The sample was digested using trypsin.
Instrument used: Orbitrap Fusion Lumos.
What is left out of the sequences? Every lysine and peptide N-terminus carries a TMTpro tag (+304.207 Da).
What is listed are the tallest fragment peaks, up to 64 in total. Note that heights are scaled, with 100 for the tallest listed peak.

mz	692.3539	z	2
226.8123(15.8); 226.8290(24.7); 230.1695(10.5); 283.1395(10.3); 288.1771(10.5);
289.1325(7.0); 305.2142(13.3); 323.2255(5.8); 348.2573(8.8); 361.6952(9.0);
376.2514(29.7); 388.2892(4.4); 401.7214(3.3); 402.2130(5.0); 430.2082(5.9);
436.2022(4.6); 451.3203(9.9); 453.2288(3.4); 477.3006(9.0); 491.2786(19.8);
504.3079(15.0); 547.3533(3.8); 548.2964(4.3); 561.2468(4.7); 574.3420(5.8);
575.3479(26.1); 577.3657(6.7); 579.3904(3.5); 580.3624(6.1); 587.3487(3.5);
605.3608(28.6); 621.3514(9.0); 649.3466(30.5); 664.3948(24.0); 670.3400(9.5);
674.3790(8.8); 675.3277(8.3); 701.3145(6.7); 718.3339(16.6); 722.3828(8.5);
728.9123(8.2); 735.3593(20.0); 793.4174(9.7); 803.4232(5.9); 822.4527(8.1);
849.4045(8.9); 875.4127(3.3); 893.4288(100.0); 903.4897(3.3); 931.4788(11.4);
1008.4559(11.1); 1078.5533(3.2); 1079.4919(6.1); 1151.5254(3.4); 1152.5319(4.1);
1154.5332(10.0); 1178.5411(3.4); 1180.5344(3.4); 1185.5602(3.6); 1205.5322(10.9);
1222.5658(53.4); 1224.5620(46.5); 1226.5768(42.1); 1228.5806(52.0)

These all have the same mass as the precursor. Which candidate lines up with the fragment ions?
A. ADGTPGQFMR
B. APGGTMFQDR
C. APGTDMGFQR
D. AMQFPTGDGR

Which one? A, ADGTPGQFMR. In terms of matched b and y ions, the counts are 11 for A, 3 for B, 2 for C and 2 for D.

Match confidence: 99%
Assignments: 893.43 -> y8, 649.35 -> b4, 376.25 -> b1, 735.36 -> y6, 491.28 -> b2, 718.33 -> y6-NH3, 305.21 -> tag ion, 931.48 -> b7, 1008.46 -> y9, 283.14 -> int. PGQ, 621.35 -> a4, 348.26 -> a1, 289.13 -> y2-NH3, 430.21 -> int. PGQF, 803.42 -> b6, 561.25 -> int. PGQFM, 436.20 -> y3-NH3, 548.30 -> b3, 453.23 -> y3, 903.49 -> a7, 875.41 -> y8-H2O, 1078.55 -> b8